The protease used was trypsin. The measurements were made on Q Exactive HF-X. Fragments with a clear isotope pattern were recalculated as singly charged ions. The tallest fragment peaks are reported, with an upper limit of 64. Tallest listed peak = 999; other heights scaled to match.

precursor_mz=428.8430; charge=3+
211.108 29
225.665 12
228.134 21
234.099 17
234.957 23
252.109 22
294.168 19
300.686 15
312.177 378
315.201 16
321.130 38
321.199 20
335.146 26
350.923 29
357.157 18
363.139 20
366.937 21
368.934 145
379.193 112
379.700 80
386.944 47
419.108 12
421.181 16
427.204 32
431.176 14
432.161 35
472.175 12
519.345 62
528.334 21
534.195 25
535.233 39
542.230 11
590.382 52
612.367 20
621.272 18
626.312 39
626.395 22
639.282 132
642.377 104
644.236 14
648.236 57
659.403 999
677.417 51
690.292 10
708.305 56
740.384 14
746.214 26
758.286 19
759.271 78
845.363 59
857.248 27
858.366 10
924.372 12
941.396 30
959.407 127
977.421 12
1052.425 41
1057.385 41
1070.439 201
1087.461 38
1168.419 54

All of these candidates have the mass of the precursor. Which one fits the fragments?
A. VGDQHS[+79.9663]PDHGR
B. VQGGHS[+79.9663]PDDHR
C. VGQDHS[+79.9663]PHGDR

VQGGHS[+79.9663]PDDHR, candidate B.

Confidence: confident
Peak assignments:
y2 +HR	312.177
y3 +D	427.204
y4 +D	542.230
y5 +P	639.282
y7^2+ +HS[+79.9663]	472.175
y9 +GG	1057.385
b2 +VQ	228.134
y2-H2O	294.168
y5-H2O	621.272
y6-H3PO4	708.305
y7-H3PO4	845.363
y9-H3PO4	959.407
y10-H3PO4	1087.461
y10-NH3	1168.419
b2-NH3	211.108
b7-H2O^2+	363.139
internal-GGH	252.109
internal-GGHS[+79.9663]	419.108